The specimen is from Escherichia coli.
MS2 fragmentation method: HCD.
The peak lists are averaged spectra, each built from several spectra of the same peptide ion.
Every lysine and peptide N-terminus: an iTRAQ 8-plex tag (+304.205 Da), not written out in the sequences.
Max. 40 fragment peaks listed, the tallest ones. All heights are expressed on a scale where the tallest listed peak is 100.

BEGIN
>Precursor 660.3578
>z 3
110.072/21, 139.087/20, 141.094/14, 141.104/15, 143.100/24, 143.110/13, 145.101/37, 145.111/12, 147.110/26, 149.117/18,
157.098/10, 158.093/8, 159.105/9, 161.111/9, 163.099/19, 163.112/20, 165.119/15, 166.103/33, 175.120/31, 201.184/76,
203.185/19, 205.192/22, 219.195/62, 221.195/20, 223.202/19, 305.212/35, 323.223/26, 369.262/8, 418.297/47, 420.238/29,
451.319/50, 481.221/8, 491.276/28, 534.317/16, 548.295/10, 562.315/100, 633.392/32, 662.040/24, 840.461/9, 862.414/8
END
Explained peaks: 175.12 (y1); 862.41 (y7); 369.26 (b1++); 158.09 (y1-NH3); 110.07 (imm H); 305.21 (intact tag)
Peptide call: KNHEEEMNALR
Conf.: 0.90
PTMs: only the fixed ones | Formula: C69[13C]14H139N25[15N]2O26S | Theoretical neutral mass: 1978.0516 Da | Matched intensity: 11% | Cleavages seen: 3 of 10 | Order not fixed by the main ion series: N2-E4, E5-L10